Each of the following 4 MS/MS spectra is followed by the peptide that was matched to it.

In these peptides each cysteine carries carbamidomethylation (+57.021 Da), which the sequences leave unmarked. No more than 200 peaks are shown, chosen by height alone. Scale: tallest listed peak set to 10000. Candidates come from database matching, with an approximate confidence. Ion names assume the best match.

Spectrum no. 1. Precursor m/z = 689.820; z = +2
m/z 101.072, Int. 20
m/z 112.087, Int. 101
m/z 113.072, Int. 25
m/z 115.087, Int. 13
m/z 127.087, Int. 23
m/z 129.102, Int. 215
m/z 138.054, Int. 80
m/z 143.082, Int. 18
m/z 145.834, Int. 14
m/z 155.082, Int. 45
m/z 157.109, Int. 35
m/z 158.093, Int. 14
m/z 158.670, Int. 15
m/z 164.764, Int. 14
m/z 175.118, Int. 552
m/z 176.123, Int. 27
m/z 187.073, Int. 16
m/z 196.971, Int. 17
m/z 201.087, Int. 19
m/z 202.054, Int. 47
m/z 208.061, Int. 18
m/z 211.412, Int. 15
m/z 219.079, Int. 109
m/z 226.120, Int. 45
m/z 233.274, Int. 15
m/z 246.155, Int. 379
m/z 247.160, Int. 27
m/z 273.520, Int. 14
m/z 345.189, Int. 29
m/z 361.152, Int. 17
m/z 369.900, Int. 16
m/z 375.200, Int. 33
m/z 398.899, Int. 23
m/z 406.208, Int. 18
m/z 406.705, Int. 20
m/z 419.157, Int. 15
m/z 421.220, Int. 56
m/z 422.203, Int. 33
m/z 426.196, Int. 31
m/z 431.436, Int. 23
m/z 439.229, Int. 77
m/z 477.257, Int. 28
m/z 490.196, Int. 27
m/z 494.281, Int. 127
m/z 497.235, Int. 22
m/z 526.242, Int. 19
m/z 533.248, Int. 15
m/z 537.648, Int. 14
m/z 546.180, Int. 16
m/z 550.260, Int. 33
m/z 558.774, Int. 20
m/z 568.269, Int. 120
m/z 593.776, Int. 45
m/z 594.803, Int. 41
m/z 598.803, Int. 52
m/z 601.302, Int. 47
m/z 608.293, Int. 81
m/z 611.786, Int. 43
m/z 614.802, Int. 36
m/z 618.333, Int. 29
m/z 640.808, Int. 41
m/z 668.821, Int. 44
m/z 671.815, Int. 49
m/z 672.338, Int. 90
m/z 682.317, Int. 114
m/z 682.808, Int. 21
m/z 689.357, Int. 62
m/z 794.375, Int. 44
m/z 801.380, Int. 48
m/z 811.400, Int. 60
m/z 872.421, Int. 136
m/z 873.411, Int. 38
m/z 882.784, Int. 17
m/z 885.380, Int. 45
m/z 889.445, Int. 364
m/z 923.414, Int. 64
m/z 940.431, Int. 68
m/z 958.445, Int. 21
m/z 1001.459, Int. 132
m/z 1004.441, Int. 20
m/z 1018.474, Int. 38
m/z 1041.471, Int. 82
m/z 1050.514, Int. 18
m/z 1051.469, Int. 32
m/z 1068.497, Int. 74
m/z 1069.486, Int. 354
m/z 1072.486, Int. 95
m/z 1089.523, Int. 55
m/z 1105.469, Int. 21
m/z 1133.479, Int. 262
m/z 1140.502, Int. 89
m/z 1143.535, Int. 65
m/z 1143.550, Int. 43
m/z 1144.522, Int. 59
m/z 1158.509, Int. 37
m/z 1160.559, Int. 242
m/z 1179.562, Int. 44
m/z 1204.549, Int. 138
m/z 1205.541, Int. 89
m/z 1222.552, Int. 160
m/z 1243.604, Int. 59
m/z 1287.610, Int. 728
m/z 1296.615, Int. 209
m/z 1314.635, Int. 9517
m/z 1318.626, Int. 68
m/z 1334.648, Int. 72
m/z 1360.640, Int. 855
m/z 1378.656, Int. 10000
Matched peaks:
y1 175.12
y2 246.16
y3 375.20
y5 618.33
y6²⁺ 345.19
y8 889.45
y10 1089.52
y11 1160.56
b2 219.08
b4 361.15
b5 490.20
b10 1004.44
b11 1133.48
y1-H2O 157.11
y1-NH3 158.09
y5-NH3 601.30
y6-NH3 672.34
y7-NH3 801.38
y8-NH3 872.42
y9-NH3 1001.46
y11-NH3 1143.54
y12-CH4SO 1243.60
b2-CH4SO 155.08
b5-CH4SO 426.20
b6-CH4SO 497.24
b11-CH4SO 1069.49
imm. R-NH3 112.09
y1+i 176.12
y2+i 247.16
Match: AM(+15.99)AAEAEASREAR (good)

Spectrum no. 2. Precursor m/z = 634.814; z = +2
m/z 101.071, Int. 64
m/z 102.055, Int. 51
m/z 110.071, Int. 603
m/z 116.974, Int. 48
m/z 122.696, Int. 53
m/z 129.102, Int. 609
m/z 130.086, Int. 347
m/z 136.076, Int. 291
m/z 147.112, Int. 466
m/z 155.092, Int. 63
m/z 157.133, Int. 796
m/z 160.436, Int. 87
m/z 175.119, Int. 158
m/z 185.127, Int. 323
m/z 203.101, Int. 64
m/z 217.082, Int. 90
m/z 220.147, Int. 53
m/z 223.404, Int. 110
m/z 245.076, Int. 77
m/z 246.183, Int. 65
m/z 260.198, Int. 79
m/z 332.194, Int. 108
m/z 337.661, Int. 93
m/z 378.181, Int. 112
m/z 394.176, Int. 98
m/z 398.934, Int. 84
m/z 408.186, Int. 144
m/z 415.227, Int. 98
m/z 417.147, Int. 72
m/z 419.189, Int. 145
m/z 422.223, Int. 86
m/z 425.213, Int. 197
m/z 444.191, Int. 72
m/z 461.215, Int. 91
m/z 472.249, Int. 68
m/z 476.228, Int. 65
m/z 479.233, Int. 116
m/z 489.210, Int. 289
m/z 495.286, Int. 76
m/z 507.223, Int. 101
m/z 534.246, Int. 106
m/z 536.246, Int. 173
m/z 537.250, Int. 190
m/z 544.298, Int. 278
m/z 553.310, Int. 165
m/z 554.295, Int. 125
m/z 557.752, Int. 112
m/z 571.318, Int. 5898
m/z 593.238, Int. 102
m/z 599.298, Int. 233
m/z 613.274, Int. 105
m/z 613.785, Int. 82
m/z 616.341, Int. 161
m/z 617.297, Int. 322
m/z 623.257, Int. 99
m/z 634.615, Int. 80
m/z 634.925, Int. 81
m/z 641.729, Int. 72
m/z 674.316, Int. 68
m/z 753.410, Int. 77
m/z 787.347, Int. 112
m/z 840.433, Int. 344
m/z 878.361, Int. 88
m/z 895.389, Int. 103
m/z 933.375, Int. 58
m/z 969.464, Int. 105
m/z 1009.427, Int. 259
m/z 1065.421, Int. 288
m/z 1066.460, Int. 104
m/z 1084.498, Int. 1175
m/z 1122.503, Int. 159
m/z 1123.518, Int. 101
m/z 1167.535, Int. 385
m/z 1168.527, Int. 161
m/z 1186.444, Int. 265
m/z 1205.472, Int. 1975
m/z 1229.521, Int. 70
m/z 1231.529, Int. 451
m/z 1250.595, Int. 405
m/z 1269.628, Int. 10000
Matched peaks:
y1 147.11
y2 260.20
y5 616.34
y6 753.41
y7 840.43
y8 969.46
y9 1084.50
y10²⁺ 599.30
b2 185.13
b8 895.39
b9 1009.43
b10 1122.50
y1-H2O 129.10
y1-NH3 130.09
y8-H2O²⁺ 476.23
y9-NH3²⁺ 534.25
b8-NH3 878.36
a2 157.13
imm. Q 101.07
imm. E 102.06
imm. H 110.07
Match: ALDESHNQNLK (firm)

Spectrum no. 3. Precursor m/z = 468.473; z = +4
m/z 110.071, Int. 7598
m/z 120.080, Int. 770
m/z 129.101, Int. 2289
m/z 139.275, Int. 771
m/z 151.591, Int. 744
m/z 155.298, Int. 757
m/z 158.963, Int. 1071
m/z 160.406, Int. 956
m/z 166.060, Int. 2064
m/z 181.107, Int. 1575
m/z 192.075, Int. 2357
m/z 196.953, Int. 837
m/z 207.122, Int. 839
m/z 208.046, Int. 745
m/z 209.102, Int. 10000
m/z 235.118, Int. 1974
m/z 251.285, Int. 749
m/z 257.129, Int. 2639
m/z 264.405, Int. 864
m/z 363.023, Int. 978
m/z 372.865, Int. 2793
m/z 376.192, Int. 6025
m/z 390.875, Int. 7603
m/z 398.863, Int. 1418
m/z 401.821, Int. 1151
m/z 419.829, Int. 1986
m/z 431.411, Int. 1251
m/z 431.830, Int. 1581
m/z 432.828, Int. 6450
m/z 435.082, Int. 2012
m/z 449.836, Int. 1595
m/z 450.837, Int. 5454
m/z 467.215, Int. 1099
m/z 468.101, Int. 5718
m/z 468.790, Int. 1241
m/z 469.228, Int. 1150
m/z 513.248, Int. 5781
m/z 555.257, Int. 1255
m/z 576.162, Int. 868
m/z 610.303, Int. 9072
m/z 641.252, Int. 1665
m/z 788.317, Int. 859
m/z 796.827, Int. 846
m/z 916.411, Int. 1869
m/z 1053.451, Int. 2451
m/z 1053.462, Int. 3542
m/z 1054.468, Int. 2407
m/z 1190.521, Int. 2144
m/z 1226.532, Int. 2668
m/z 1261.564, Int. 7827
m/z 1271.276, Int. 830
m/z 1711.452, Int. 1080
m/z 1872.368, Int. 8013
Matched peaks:
y3 376.19
y4 513.25
y4²⁺ 257.13
y5 610.30
b2 209.10
b11 1261.56
a2 181.11
internal-PH-CO 207.12
internal-PH 235.12
imm. H 110.07
imm. F 120.08
Match: AHHKFSETHADPHNSR (good)

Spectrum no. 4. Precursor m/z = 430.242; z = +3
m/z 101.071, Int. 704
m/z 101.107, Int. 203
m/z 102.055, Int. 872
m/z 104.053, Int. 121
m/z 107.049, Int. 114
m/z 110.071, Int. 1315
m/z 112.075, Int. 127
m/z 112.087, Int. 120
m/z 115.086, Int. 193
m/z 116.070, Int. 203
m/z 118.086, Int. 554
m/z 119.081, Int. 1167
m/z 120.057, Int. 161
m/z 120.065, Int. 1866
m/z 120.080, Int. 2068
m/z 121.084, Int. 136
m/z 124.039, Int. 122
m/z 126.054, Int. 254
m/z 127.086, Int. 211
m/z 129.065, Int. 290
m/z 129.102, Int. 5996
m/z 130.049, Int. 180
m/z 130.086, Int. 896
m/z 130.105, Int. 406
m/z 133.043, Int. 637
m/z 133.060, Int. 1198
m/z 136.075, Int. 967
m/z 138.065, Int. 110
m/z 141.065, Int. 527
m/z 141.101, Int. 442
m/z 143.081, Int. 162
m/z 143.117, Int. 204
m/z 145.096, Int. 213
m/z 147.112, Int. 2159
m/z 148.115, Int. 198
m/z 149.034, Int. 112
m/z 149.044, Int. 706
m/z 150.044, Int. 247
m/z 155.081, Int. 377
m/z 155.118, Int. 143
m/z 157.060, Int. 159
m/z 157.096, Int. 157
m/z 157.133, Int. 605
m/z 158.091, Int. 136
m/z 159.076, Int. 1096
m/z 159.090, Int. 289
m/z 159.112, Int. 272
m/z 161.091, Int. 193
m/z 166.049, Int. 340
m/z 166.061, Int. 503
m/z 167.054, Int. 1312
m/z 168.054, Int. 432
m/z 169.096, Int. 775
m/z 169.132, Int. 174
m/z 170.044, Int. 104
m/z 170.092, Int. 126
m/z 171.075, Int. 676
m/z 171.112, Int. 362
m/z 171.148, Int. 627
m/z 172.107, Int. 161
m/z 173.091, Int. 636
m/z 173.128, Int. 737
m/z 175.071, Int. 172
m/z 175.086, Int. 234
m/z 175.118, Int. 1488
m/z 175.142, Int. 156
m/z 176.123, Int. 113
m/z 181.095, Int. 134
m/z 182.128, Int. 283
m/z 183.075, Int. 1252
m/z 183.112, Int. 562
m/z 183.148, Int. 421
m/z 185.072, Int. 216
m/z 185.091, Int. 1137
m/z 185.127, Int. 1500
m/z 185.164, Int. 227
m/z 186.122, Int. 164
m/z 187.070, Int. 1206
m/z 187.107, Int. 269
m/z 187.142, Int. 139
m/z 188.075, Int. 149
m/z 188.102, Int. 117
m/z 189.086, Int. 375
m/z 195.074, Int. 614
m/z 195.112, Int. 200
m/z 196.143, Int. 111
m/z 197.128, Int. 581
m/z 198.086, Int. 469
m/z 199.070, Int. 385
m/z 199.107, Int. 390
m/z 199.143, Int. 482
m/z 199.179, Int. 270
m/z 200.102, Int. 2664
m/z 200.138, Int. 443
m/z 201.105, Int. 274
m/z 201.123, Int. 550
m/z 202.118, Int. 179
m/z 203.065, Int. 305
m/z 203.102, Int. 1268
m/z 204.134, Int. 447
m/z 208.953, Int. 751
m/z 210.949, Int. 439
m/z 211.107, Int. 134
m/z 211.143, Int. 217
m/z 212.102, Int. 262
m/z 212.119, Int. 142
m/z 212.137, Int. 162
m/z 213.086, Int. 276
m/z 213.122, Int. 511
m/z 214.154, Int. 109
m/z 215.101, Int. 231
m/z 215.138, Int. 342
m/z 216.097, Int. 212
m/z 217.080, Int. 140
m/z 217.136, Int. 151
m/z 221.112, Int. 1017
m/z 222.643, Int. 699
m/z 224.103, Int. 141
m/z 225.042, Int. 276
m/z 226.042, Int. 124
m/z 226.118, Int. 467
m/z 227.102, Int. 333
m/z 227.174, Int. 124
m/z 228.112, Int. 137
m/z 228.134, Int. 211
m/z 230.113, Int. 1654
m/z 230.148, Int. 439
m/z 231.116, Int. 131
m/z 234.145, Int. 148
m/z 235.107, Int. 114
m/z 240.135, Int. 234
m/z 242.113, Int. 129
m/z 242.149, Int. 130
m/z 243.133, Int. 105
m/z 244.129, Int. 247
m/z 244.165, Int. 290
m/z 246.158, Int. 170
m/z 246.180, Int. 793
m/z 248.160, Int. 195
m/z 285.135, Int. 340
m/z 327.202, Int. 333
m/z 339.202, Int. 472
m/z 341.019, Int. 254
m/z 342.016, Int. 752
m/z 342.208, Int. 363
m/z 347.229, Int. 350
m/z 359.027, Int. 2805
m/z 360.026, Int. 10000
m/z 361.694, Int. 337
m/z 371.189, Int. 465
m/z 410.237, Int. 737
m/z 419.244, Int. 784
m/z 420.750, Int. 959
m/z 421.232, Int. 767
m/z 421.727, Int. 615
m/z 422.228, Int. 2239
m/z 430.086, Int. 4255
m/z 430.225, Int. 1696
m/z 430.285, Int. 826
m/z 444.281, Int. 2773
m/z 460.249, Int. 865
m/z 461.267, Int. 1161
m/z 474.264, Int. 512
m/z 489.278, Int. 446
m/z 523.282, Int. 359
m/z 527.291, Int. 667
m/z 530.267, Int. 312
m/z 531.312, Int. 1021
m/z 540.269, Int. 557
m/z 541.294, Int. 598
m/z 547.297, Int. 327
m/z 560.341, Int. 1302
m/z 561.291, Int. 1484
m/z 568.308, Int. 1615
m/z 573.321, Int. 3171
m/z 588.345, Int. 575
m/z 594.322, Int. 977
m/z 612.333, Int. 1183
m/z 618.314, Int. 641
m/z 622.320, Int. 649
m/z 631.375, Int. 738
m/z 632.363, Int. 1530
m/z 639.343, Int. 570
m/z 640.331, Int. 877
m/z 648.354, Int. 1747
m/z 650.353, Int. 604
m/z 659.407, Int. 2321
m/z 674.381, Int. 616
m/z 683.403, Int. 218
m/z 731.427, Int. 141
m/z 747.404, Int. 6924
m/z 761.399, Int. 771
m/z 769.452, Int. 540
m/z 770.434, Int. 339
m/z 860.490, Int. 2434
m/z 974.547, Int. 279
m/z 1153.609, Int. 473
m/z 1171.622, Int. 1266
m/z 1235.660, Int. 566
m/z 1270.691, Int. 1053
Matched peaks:
y1 118.09
y2 246.18
y3 347.23
y4 444.28
y4²⁺ 222.64
y5 531.31
y6 632.36
y7 731.43
y9 974.55
b2 216.10
b11 1171.62
b2-H2O 198.09
b2-NH3 199.07
b5-H2O 540.27
b6-H2O 639.34
b6-NH3 640.33
b7-NH3²⁺ 371.19
b11-H2O 1153.61
a1 101.07
a2 188.10
imm. K 101.11
Match: QSVDKVTSPTKV (good)

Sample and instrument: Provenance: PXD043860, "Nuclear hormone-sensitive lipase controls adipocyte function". The sample was sourced from Homo sapiens. The enzyme used for digestion was trypsin. Instrument of acquisition: Q Exactive. Fragments with a clear isotope pattern were recalculated as singly charged ions.